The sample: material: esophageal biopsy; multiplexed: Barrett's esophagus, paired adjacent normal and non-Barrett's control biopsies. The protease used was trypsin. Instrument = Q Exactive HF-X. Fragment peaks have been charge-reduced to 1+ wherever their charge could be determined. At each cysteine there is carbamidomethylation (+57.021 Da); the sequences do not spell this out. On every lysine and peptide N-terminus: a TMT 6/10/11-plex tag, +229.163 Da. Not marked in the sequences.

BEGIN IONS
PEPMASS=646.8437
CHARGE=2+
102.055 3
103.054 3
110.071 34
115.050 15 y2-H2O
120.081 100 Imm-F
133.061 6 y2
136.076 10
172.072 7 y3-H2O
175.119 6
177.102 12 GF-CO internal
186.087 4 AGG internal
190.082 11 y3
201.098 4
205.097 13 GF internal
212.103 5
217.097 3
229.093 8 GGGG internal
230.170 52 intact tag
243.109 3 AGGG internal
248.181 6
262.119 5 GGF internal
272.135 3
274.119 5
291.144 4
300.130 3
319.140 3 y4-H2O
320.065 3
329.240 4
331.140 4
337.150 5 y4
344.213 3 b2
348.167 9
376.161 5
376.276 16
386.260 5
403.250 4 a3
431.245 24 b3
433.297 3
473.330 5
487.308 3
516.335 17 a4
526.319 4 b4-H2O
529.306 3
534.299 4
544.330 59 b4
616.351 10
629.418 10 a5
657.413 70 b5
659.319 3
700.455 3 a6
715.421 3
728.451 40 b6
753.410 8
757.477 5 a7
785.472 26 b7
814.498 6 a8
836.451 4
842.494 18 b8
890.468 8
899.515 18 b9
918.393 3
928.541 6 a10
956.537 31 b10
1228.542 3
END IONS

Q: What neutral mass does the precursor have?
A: That works out to 1291.673 Da: (m/z − 1.00728) × 2.

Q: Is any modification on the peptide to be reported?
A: Negative.

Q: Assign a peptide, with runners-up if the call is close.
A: GGSLLAGGGGFGGG [0.99]

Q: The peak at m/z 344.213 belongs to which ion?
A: m/z 344.213 is assigned as b2, that is, the first 2 residues (GG), charge 1+.